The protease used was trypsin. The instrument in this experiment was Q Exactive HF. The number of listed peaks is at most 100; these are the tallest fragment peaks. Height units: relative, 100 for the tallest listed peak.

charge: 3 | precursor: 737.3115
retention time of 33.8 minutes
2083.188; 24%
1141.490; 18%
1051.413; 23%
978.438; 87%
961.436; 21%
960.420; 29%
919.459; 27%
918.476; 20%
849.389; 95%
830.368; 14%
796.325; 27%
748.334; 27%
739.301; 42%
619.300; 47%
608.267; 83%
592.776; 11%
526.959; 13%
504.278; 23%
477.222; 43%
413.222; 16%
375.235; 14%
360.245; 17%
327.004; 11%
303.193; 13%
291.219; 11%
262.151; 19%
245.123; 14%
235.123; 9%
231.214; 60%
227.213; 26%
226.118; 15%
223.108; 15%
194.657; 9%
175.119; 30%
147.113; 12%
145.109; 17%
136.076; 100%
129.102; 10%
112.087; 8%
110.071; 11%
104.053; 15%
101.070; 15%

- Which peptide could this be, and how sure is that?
  (+144.10)-NAM(+15.99)MMGADSYETEDEISR
Match confidence: 0.99

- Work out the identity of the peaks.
  - 175.119: y1
- 262.151: y2
- 375.235: y3
- 504.278: y4
- 619.300: y5
- 748.334: y6
- 849.389: y7
- 978.438: y8
- 1141.490: y9
- 477.222: b3
- 608.267: b4
- 739.301: b5
- 796.325: b6
- 245.123: y2-NH3
- 960.420: y8-H2O
- 1051.413: b9-H2O
- 104.053: imm M
- 112.087: imm R-NH3
- 136.076: imm Y
- 145.109: whole tag

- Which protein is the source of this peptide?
  Glucose-1-phosphate adenylyltransferase large subunit, chloroplastic/amyloplastic (AGP-L, P12299, Triticum aestivum), residues 434 to 451; the same sequence is also encoded elsewhere (other genes: 6).